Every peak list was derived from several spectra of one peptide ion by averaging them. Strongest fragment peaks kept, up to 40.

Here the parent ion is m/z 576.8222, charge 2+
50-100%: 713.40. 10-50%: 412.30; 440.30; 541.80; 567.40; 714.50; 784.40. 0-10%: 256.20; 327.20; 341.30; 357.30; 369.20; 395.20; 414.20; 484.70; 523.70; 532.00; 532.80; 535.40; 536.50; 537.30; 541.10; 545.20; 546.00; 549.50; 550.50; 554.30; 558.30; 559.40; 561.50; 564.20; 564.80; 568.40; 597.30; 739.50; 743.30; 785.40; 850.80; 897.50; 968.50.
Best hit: ALALAPSDPAAR
ID confidence: 0.99
Alternative assignments: n/a
Molecular formula: C50H85N15O16
Calculated mass: 1151.6299 Da
From protein: Serine/threonine-protein phosphatase T (ppt1, O43049)
What each peak is: 713.40 y7, 440.30 b5, 784.40 y8, 714.50 y7 iso1, 412.30 a5, 541.80 y11^2, 369.20 b4, 256.20 b3, 897.50 y9, 785.40 y8 iso1, 414.20 y4, 341.30 a4, 357.30 y7^2, 968.50 y10, 739.50 b8

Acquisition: The analysed material came from Schizosaccharomyces pombe. The peptide ions were fragmented by CID. The fragment scans are low resolution (about ±0.5 m/z).